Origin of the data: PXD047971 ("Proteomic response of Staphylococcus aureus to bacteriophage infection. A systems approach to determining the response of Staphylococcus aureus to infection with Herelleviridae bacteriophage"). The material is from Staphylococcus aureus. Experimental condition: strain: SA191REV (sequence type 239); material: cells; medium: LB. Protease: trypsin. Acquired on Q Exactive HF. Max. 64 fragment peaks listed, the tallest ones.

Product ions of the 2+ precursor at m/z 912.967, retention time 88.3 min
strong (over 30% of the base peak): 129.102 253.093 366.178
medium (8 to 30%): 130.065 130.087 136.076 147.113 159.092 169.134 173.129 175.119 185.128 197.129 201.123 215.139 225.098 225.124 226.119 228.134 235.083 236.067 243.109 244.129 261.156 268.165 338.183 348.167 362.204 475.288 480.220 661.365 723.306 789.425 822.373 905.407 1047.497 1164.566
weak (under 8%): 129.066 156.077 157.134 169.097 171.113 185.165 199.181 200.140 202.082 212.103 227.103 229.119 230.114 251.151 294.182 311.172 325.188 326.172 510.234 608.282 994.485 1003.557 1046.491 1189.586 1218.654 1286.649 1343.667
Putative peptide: DHLNQDVTIGAWLTNK
Confidence: almost certain, 99%
Mods: none; Share of listed intensity explained: 68%; Protein match: Asparagine--tRNA ligase (asnS, P67571); Protein's organism: Staphylococcus aureus
Matched peaks:
- b2, 253.093
- b3, 366.178
- y1-H2O, 129.102
- W immonium, 159.092
- y3, 362.204
- y1, 147.113
- int(TI-H2O), 197.129
- a2, 225.098
- y2, 261.156
- y7, 789.425
- int(VT-CO), 173.129
- int(VT), 201.123
- int(TI), 215.139
- y4, 475.288
- b8-H2O, 905.407
- b7, 822.373
- y1-NH3, 130.087
- y5, 661.365
- b6, 723.306
- b2-H2O, 235.083
- a3, 338.183
- b4, 480.220
- int(LN), 228.134
- int(NQ), 243.109
- b11, 1164.566
- b3-H2O, 348.167
- y2-NH3, 244.129
- int(IG), 171.113
- y9, 1003.557
- int(HL), 251.151
- int(GA), 129.066
- b5, 608.282
- int(LN-CO), 200.140